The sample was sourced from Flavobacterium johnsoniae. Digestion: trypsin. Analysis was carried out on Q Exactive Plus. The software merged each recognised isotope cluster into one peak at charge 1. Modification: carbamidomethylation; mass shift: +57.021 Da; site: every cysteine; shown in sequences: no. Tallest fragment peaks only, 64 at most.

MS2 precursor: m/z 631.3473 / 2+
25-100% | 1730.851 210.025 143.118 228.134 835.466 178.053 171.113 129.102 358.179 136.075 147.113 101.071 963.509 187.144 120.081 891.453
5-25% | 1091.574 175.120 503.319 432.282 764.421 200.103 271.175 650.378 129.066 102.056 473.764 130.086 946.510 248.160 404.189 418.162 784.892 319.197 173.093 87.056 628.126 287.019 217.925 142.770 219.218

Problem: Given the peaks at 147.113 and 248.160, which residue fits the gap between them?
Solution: Here the gap is 101.047, a match for threonine (T) with its residue mass of 101.048.

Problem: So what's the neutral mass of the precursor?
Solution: 1260.680 Da [(m/z − 1.00728) × 2].

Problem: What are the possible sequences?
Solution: {"VAGAQANFALATK": "99%"}

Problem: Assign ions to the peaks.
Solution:
y1 +K	147.11
y2 +T	248.16
y3 +A	319.20
y4 +L	432.28
y5 +A	503.32
y8 +ANF	835.47
y11 +GAQ	1091.57
b2 +VA	171.11
b3 +G	228.13
y1-H2O	129.10
y1-NH3	130.09
a2	143.12
AG internal	129.07
AT internal	173.09
AQ internal	200.10
ANFA internal	404.19
imm(N)	87.06
imm(Q)	101.07
imm(F)	120.08

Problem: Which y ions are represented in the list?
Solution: y1, y2, y3, y4, y5, y8 and y11.

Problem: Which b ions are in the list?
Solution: b2 and b3.